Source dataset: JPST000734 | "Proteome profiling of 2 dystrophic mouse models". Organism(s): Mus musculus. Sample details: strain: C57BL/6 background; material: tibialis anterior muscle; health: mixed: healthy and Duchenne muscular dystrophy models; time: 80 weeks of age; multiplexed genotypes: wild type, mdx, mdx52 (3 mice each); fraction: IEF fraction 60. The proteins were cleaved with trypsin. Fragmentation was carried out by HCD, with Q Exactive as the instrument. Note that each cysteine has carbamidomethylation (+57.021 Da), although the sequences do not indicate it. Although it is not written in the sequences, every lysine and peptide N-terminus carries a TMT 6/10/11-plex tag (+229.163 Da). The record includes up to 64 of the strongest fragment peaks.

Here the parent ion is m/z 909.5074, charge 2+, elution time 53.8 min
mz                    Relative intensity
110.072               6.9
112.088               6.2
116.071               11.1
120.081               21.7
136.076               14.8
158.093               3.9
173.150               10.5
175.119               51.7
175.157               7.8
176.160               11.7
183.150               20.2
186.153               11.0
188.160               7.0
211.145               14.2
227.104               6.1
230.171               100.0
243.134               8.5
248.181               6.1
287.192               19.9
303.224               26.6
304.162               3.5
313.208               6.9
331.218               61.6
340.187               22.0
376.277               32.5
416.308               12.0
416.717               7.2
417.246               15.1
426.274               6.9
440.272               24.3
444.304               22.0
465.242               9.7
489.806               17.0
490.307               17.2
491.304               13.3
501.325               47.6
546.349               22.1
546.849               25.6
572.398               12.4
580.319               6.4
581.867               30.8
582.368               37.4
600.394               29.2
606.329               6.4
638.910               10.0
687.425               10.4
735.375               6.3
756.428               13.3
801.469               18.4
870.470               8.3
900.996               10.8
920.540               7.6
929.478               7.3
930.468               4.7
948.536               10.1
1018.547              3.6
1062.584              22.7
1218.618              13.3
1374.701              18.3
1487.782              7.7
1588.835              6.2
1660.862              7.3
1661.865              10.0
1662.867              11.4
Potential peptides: {"TIGVSNFNPLQ[Deamidated]IER": "98%"}
Formula: C78[13C]4H133N20[15N]O25; Calculated monoisotopic mass: 1816.9886 Da; Intensity explained: 58%; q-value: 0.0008; Protein: Aldo-keto reductase family 1 member B1 (Akr1b1, P45376); Position in protein: 156-169; Species: Mus musculus; Precursor neutral mass: 1817.000 Da; Stretches of unproven order: P9-Q11
Fragment assignments: 175.119 -> y1 +R | 304.162 -> y2 +E | 417.246 -> y3 +I | 756.428 -> y6 +PLQ[Deamidated] | 870.470 -> y7 +N | 1218.618 -> y10 +SNF | 1374.701 -> y12 +GV | 1487.782 -> y13 +I | 331.218 -> b1 +T | 444.304 -> b2 +I | 501.325 -> b3 +G | 600.394 -> b4 +V | 687.425 -> b5 +S | 801.469 -> b6 +N | 948.536 -> b7 +F | 1062.584 -> b8 +N | 158.093 -> y1-NH3 | 303.224 -> a1 | 416.308 -> a2 | 572.398 -> a4 | 920.540 -> a7 | 900.996 -> precursor-NH3++ | 183.150 -> internal PL-CO | 211.145 -> internal PL | 243.134 -> internal LQ[Deamidated] | 340.187 -> internal PLQ[Deamidated] | 112.088 -> immonium R-NH3 | 120.081 -> immonium F | 230.171 -> whole tag